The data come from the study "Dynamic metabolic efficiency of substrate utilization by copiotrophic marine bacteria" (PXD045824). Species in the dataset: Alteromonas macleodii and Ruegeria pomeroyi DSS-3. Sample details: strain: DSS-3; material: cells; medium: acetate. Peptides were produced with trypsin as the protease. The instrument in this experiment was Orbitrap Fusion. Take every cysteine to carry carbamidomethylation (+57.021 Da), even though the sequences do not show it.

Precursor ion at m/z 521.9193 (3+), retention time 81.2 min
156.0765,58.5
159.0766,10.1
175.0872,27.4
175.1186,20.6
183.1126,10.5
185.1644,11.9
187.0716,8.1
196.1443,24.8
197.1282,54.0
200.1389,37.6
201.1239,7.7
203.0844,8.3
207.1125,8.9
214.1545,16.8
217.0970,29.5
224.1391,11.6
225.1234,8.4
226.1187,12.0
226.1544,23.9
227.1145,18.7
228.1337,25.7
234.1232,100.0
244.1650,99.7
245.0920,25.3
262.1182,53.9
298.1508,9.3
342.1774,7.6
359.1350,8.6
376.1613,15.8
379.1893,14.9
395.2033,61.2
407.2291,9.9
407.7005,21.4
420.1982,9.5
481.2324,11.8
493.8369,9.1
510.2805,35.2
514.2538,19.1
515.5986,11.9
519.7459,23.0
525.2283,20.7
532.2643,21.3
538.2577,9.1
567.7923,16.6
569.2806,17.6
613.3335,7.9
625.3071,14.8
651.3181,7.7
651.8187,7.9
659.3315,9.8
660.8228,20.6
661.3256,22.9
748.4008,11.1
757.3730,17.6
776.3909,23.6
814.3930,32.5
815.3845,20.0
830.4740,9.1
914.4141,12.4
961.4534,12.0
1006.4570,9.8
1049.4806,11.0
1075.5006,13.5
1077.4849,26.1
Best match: NFNINFGPQHPAAH
Probability correct: 99%
Modified residues: none; Molecular formula: C71H98N22O19; Theoretical neutral mass: 1562.7379 Da; Intensity explained: 39%; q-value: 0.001; Precursor neutral mass: 1562.736 Da; Specificity: one end was not made by the enzyme
Assignments:
ion	m/z
y1	156.08
y2	227.11
a2	234.12
b2-NH3	245.09
b2	262.12
y3	298.15
internal-NIN	342.18
b3-NH3	359.14
b3	376.16
y7++	379.19
y4	395.20
y8++	407.70
internal-GPQH	420.20
y9++	481.23
y5	532.26
y10++	538.26
y12++	651.82
y7	757.37
y8	814.39
y9	961.45
y10	1075.50